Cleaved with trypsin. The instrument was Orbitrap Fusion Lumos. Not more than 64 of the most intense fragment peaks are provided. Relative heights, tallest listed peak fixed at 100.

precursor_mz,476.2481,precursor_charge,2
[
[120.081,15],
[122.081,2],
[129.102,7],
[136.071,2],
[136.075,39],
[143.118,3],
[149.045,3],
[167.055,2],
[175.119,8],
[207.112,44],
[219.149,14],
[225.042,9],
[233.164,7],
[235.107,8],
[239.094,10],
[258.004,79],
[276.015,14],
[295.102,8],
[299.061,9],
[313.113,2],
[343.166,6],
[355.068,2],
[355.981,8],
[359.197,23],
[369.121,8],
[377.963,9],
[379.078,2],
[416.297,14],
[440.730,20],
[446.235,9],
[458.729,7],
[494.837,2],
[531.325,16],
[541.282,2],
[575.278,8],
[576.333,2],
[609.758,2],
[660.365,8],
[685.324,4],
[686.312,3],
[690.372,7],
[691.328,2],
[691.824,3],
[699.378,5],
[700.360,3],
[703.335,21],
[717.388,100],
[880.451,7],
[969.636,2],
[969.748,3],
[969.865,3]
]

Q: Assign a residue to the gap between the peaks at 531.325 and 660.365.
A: The interval measures 129.040 and matches glutamate (E), residue mass 129.043.

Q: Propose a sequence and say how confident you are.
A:
1. AYGEDKLR	99%

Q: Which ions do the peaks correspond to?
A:
y6+	717.388
a2+	207.112
imm(Y)	136.075
y6++	359.197
y7++	440.730
y4+	531.325
y3+	416.297
y1+	175.119
y5+	660.365
b2+	235.107
y7+	880.451
y6-H2O+	699.378
y6-NH3+	700.360

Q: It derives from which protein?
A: Bifunctional phosphopantothenoylcysteine decarboxylase-phosphopantothenate synthase (SS50377_11314, V6LXQ4), residues 334 to 341.

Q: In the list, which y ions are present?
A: y1, y3, y4, y5, y6 and y7.

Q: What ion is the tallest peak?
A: The peak at m/z 717.388 comes from y6+, that is, the last 6 residues (GEDKLR), charge 1+.